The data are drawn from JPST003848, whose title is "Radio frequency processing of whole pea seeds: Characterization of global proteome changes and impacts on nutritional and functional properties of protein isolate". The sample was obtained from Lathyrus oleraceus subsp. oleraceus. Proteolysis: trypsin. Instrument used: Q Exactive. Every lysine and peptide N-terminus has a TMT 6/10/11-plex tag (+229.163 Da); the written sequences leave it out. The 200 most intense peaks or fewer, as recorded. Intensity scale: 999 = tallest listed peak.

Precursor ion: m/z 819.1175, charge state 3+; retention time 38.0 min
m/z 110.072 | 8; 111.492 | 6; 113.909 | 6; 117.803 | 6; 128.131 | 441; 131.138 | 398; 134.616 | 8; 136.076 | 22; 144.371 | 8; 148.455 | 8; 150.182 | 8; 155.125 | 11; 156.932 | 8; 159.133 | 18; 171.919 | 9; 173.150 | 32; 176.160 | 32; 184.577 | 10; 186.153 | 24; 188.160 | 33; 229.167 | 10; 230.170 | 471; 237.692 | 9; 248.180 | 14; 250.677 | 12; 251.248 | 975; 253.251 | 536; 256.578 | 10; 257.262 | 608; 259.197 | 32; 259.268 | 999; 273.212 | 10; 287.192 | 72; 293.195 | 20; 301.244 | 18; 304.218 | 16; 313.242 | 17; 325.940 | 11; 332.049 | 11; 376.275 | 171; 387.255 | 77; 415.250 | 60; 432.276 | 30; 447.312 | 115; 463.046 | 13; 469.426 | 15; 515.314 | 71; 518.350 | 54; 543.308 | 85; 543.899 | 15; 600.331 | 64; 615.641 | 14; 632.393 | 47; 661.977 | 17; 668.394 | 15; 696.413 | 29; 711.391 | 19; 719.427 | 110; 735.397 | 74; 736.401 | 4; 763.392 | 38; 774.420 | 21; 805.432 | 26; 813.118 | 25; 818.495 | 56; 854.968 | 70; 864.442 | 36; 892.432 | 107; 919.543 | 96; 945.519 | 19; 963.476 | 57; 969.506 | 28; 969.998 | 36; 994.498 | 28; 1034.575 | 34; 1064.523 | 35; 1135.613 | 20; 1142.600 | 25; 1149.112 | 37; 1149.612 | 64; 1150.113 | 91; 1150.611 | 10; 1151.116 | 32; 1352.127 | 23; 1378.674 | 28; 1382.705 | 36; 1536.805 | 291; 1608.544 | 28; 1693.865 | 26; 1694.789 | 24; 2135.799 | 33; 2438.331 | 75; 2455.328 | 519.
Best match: GQQGYEATKDTVSNAAK (99%)
Modified residues: only the fixed ones
Elemental formula: C97[13C]12H178N25[15N]3O35
Precursor mass error: -0.7 ppm
Intensity explained: 45%
Cleavages seen: 15 of 16
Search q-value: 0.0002
Source protein: Seed biotin-containing protein SBP65 (KIW84_057599, A0A9D4X1H4)
Protein positions: 262-278
Neutral mass: 2454.331 Da
Ion assignments:
reporter ion 128.131
reporter ion 131.138
immonium Y 136.076
intact tag 230.170
a1 259.197
b1 287.192
y1 376.275
a2 387.255
b2 415.250
y2 447.312
a3 515.314
y3 518.350
b3 543.308
b4 600.331
y4 632.393
y9^2 696.413
b9^2 711.391
y5 719.427
a5 735.397
a5 M+1 736.401
b5 763.392
precursor-H2O^3 813.118
a6 864.442
b6 892.432
y7 919.543
b7 963.476
b14^2 969.506
y8 1034.575
b8 1064.523
b10 1536.805
precursor 2455.328